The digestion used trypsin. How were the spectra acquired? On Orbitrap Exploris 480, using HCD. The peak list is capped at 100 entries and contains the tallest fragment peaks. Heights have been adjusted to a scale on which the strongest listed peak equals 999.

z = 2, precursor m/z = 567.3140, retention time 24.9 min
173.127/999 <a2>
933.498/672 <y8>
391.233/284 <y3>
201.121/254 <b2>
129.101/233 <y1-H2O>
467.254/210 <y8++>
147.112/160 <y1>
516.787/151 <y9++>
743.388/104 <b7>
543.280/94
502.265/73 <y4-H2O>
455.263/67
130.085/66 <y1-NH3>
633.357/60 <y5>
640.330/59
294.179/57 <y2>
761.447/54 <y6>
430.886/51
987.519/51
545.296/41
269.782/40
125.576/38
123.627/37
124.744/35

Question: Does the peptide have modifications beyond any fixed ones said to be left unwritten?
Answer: No, nothing to report.

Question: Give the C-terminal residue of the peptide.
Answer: K, that is, lysine.

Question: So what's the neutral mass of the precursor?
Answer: It is 1132.613 Da, since (m/z − 1.00728) × 2 gives that value.

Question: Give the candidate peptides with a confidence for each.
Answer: TVGDKLEPFK (0.99)

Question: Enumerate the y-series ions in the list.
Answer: y1, y2, y3, y5, y6, y8 and y9.

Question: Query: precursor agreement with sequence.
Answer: From the calculated m/z, 567.3137, an error of +0.5 ppm follows.